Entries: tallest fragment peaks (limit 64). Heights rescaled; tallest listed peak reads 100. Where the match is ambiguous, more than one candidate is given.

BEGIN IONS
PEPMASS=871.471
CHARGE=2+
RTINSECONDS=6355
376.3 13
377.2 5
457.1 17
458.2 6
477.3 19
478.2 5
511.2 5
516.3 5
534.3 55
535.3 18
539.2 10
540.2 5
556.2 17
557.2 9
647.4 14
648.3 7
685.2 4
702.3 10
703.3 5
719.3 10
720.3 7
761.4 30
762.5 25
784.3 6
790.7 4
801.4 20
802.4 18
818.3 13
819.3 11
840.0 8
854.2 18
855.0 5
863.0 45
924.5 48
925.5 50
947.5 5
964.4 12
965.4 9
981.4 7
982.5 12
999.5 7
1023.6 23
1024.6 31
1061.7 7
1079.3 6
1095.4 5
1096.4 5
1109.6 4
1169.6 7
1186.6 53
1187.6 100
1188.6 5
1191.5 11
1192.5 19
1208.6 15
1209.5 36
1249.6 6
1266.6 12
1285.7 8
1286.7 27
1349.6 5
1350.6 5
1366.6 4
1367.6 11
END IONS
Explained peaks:
* 376.3 = y1
* 477.3 = y2
* 534.3 = y3
* 647.4 = y4
* 761.4 = y5
* 924.5 = y6
* 1023.6 = y7
* 1186.6 = y8
* 1285.7 = y9
* 457.1 = b4
* 556.2 = b5
* 719.3 = b6
* 818.3 = b7
* 981.4 = b8
* 1095.4 = b9
* 1208.6 = b10
* 1366.6 = b12
* 516.3 = y3-H2O
* 1169.6 = y8-NH3
* 539.2 = b5-NH3
* 702.3 = b6-NH3
* 801.4 = b7-NH3
* 964.4 = b8-NH3
* 1191.5 = b10-NH3
* 1349.6 = b12-NH3
* 377.2 = y1 13C
* 458.2 = b4 13C
* 478.2 = y2 13C
* 535.3 = y3 13C
* 648.3 = y4 13C
* 703.3 = b6-NH3 13C
* 965.4 = b8-NH3 13C
* 1350.6 = b12-NH3 13C
Peptide candidates:
1. NDNLVYVYNLGTK[TMT6plex] (prob. 0.99)
Mods: a TMT 6/10/11-plex tag on K13 | Elemental formula: C76[13C]4H125N18[15N]O24 | Calculated monoisotopic mass: 1740.9249 Da | Explained intensity: 49% | Bond coverage: 9 of 12 | Protein: Laminin subunit alpha-4 (LAMA4, Q16363) | Measured neutral mass: 1740.927 Da | Order not shown by the fragments: N1-L4

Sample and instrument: The origin of the sample is Homo sapiens. Digestion enzyme: trypsin. Note that the data were acquired on Orbitrap Fusion with CID fragmentation. Expect fragment mass errors of up to 0.5 m/z.